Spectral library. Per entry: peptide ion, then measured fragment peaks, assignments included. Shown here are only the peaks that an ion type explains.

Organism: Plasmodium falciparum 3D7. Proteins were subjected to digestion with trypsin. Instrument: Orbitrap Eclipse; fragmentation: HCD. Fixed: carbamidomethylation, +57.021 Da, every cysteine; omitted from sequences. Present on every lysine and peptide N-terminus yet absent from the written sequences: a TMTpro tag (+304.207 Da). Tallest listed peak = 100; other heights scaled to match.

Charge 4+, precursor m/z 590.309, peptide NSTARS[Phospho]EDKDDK
[
	(565.815, 100%) parent-H3PO4++++
	(566.066, 93%) parent-H3PO4++++ isotope
	(970.484, 62%) y11++
	(451.321, 60%) y1+
	(305.215, 51%) cleaved tag
	(566.349, 42%) y2+
	(574.288, 32%) b8-H3PO4++
	(557.343, 28%) y4++
	(417.742, 25%) b5++
	(419.258, 25%) b1+
	(961.477, 23%) y11-H2O++
	(452.253, 22%) b6-H3PO4++
	(623.276, 19%) b8++
	(681.375, 19%) y3+
	(607.339, 18%) b3+
	(614.857, 18%) y5++
]
Confidence: 0.98

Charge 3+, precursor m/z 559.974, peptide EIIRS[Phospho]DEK
[
	(434.257, 100%) b1+
	(547.341, 100%) b2+
	(305.214, 91%) cleaved tag
	(451.320, 70%) y1+
	(527.315, 67%) parent-H3PO4+++
	(580.363, 50%) y2+
	(695.390, 36%) y3+
	(500.790, 33%) b6-H3PO4++
	(660.425, 27%) b3+
]
Confidence: 0.99

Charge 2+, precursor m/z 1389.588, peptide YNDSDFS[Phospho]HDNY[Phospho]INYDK
[
	(451.320, 100%) y1+
	(305.214, 62%) cleaved tag
	(468.278, 40%) b1+
	(697.348, 39%) b3+
	(881.395, 30%) b5-H2O+
	(440.283, 29%) a1+
	(843.453, 29%) y4+
	(566.347, 24%) y2+
	(899.407, 20%) b5+
	(729.410, 18%) y3+
	(582.321, 15%) b2+
	(766.370, 14%) b4-H2O+
	(110.071, 13%) imm H
	(136.075, 12%) imm Y
	(956.536, 9%) y5+
	(1046.481, 7%) b6+
	(784.380, 6%) b4+
]
Confidence: 0.99

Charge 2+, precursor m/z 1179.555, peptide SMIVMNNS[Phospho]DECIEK
[
	(636.371, 100%) b3+
	(523.287, 90%) b2+
	(451.320, 76%) y1+
	(735.439, 67%) b4+
	(392.247, 59%) b1+
	(305.214, 44%) cleaved tag
	(580.362, 35%) y2+
	(608.376, 27%) a3+
	(866.478, 20%) b5+
	(495.292, 19%) a2+
	(980.523, 17%) b6+
	(505.276, 16%) b2-H2O+
	(982.518, 15%) y5+
	(853.476, 12%) y4+
	(693.446, 11%) y3+
	(1166.564, 11%) y7-H3PO4+
	(707.445, 9%) a4+
	(364.252, 8%) a1+
	(964.508, 8%) y5-H2O+
	(1280.607, 7%) y8-H3PO4+
	(1094.566, 7%) b7+
	(562.352, 7%) y2-H2O+
]
Confidence: 0.99